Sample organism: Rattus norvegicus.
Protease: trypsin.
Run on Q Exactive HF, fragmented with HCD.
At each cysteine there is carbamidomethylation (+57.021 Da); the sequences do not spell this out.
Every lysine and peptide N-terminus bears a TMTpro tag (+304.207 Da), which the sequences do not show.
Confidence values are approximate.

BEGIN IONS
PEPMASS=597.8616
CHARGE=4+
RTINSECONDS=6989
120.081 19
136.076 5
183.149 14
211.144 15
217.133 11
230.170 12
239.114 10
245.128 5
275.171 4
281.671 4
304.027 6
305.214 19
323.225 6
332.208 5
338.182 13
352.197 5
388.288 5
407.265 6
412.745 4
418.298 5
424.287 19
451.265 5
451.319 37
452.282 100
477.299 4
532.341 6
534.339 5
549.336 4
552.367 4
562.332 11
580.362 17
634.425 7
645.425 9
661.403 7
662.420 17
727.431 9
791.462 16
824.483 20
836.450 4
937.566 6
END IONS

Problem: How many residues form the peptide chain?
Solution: Residues: 15.

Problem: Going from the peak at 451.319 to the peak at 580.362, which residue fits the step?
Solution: For a gap of 129.043, the match is glutamate (E), with residue mass 129.043.

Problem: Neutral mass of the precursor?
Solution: 2387.417 Da [(m/z − 1.00728) × 4].

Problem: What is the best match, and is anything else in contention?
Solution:
- FPLEPLITHVLPFEK (near certain, 99%)

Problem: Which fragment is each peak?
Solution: 120.081 is immonium F | 183.149 is PL-CO internal | 211.144 is PL internal | 217.133 is PF-CO internal | 239.114 is TH internal | 245.128 is PF internal | 305.214 is cleaved tag | 338.182 is THV internal | 352.197 is ITH internal | 412.745 is y4^2 | 424.287 is a1 | 451.265 is ITHV internal | 451.319 is y1 | 452.282 is b1 | 549.336 is b2 | 562.332 is PLITH internal | 580.362 is y2 | 634.425 is a3 | 661.403 is PLITHV internal | 662.420 is b3 | 727.431 is y3 | 791.462 is b4 | 824.483 is y4 | 937.566 is y5